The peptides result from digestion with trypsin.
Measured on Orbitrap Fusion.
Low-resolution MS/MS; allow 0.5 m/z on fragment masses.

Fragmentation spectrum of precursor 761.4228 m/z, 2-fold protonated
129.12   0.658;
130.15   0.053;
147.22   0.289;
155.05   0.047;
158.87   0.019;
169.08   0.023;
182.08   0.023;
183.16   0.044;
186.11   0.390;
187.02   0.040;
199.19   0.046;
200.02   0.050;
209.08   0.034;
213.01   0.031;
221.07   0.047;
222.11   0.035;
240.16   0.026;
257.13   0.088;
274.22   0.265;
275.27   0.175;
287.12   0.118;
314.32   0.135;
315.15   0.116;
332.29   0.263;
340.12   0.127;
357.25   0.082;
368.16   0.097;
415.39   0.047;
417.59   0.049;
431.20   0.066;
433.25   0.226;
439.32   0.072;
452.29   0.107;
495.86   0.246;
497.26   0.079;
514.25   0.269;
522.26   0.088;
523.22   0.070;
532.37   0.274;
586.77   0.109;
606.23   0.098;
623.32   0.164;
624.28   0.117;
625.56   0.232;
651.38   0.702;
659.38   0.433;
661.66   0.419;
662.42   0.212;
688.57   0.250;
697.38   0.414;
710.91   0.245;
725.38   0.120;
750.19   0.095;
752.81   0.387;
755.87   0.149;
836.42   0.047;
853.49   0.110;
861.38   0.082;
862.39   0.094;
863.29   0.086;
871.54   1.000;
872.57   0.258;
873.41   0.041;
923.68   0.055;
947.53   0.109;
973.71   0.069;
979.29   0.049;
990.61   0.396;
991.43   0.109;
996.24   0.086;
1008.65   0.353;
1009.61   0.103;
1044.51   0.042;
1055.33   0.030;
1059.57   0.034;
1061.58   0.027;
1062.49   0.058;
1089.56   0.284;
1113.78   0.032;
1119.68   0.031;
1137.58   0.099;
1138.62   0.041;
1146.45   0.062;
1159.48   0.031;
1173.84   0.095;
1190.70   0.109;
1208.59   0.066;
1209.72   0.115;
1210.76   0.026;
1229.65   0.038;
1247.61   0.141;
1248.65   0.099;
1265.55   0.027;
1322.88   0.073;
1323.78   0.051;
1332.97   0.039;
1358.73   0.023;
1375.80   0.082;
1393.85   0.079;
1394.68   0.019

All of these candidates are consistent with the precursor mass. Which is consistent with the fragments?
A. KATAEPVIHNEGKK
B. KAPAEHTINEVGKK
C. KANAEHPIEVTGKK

C, that is, KANAEHPIEVTGKK. b and y ions matched: 15 for A, 16 for B and 27 for C.

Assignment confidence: 0.99
Labelled peaks: {"129.12": "y1-H2O", "147.22": "y1", "183.16": "b2-NH3", "275.27": "y2", "314.32": "b3 or y3-H2O", "332.29": "y3", "357.25": "a4", "368.16": "b4-NH3", "415.39": "y4-H2O", "433.25": "y4", "495.86": "b9 2+ or y9-H2O 2+", "497.26": "b5-NH3", "514.25": "b5", "532.37": "y5", "623.32": "a6", "651.38": "b6", "661.66": "y12 2+ or y6", "688.57": "b13 2+ or y13-H2O 2+", "697.38": "y13 2+", "752.81": "parent-H2O 2+", "861.38": "b8", "871.54": "y8", "872.57": "y8 M+1", "990.61": "b9", "991.43": "b9 M+1", "1008.65": "y9", "1009.61": "y9 M+1", "1061.58": "a10", "1089.56": "b10", "1119.68": "y10-H2O", "1137.58": "y10", "1138.62": "y10 M+1", "1190.70": "b11", "1229.65": "b12-H2O", "1247.61": "b12", "1248.65": "b12 M+1", "1322.88": "y12", "1323.78": "y12 M+1", "1358.73": "b13-NH3", "1375.80": "b13", "1393.85": "y13", "1394.68": "y13 M+1"}